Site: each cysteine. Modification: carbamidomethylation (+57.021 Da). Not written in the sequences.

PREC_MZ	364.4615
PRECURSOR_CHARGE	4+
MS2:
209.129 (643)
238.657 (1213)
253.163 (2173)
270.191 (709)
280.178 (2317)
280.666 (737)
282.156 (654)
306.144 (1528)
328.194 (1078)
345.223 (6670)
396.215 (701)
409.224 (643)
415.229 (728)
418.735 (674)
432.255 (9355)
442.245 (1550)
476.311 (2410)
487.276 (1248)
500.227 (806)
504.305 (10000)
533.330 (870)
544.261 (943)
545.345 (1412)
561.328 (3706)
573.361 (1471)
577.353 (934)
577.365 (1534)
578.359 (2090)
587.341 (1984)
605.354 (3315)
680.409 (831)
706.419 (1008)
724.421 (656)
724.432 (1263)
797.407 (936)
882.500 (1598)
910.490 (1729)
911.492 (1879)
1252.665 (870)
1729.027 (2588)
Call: IRPHTFTGLSGLR
How sure: 0.99
Modified residues: none; Molecular formula: C65H107N21O17; Precursor mass error: +1.0 ppm; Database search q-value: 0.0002; Source protein: Insulin-like growth factor-binding protein complex acid labile subunit (IGFALS, P35858); Protein's organism: Homo sapiens; Precursor neutral mass: 1453.817 Da; Order not shown by the fragments: I1-R2, P3-H4, F6-G8, G11-R13
Peak identities:
  345.223 y(3)
  432.255 y(4)
  545.345 y(5)
  270.191 b(2)
  504.305 b(4)
  605.354 b(5)
  910.490 b(8)
  328.194 y(3)-NH3
  415.229 y(4)-NH3
  253.163 b(2)-NH3
  487.276 b(4)-NH3
  587.341 b(5)-H2O
  476.311 a(4)
  882.500 a(8)
  306.144 internal-FTG
  911.492 b(8) iso1

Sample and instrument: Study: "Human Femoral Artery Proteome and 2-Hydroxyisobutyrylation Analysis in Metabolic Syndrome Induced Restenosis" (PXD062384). The sample under study is from Homo sapiens. Protease: trypsin. Data were collected on timsTOF Pro. Multiply charged fragments may be listed at their singly charged m/z, since the data were charge-deconvoluted.